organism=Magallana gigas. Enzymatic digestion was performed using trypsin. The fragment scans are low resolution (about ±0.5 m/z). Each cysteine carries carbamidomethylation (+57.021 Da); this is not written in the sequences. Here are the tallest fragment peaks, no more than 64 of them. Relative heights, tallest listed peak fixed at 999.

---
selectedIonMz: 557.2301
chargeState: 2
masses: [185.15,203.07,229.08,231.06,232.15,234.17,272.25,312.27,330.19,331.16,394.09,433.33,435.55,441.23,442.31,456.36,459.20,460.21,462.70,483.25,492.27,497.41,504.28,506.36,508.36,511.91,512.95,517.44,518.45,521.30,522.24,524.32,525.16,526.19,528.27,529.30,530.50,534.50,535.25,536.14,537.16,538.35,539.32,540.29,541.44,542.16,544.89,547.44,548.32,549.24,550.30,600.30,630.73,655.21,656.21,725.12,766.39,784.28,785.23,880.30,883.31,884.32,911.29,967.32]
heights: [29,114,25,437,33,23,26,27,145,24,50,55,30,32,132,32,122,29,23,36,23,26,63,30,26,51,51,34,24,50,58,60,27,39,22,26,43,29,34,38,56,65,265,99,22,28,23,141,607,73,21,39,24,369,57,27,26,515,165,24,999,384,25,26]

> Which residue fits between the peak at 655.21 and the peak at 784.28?
The residue mass of glutamate (E) is 129.04, which matches the gap of 129.07.

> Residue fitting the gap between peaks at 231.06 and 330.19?
It works out to 99.13, which fits valine (V) (residue mass 99.07).

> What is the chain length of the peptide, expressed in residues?
Residue count: 9.

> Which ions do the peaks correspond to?
y2 +SK 234.17
y3 +C 394.09
y5 +TC 655.21
y6 +E 784.28
y7 +V 883.31
y7^2 442.31
b2 +TE 231.06
b3 +V 330.19
b4 +E 459.20
b7 +TCC 880.30
b8 +S 967.32
y4-18 536.14
y4-17 537.16
b4-18 441.23
b5-18 542.16
a2 203.07
parent-18^2 548.32
b4 isotope 460.21
y5 isotope 656.21
y6 isotope 785.23
y7 isotope 884.32

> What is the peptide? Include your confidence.
  TEVETCCSK - 99%

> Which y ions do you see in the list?
y2, y3, y5, y6 and y7.

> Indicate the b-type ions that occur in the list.
b2, b3, b4, b7 and b8.